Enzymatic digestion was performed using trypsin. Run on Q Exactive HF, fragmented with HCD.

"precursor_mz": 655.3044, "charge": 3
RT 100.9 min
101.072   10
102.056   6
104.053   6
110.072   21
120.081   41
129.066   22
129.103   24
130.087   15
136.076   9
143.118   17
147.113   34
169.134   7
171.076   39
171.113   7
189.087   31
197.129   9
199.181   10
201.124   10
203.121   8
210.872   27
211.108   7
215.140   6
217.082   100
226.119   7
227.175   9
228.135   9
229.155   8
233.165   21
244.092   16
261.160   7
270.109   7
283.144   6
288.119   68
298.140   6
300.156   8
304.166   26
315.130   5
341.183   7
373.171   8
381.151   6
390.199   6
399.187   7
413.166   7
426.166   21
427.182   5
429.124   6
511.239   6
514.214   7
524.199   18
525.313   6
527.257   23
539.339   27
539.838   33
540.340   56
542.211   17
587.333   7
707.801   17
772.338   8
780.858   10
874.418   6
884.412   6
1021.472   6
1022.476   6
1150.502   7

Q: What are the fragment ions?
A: y1 +K 147.113; y3 +QD 390.199; y4 +H 527.257; y7 +LED 884.412; y8 +H 1021.472; y8²⁺ 511.239; y15²⁺ 874.418; b2 +TD 217.082; b3 +A 288.119; y1-H2O 129.103; y1-NH3 130.087; y3-NH3 373.171; y13-NH3²⁺ 780.858; b3-H2O 270.109; a2 189.087; DAL internal 300.156; QDA internal 315.130; DHQ internal 381.151; immonium Q 101.072; immonium E 102.056; immonium H 110.072; y8 13C 1022.476

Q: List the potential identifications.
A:
  TDAVQDALEHLEDHQDK - almost certain, 99%

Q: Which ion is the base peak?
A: The annotation at m/z 217.082 is b2, which stands for the first 2 residues (TD), charge 1+.

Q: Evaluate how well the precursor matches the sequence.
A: Error -0.3 ppm vs. calculated m/z 655.3046.

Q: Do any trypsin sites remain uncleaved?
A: No, none.

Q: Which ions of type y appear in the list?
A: y1, y3, y4, y7, y8 and y15.